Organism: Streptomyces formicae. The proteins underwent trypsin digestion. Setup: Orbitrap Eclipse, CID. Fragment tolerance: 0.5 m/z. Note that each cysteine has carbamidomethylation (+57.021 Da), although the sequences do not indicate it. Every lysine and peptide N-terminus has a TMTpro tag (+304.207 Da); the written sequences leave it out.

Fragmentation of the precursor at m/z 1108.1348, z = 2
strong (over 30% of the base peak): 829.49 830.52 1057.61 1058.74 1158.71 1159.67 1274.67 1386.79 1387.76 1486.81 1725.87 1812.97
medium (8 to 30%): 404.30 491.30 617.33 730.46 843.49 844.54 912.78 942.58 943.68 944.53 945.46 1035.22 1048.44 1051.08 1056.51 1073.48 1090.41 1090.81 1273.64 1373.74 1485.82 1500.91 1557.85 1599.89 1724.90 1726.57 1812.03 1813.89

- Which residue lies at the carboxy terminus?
  Residue: arginine (R).

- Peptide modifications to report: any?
  No, none.

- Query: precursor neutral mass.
  It comes to 2214.255 Da, via (m/z − 1.00728) × 2.

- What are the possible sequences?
  VSPAALVDTLDLVGAQVSR [99%]

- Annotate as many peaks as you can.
  617.33  y6+
829.49  y8+
944.53  y9+
1273.64  y12+
1485.82  y14+
1724.90  y17+
1812.03  y18+
404.30  b1+
491.30  b2+
730.46  b5+
843.49  b6+
942.58  b7+
1386.79  b11+
1057.61  y10+ or b8+
1158.71  y11+ or b9+
844.54  b6+ isotope
943.68  b7+ isotope
945.46  y9+ isotope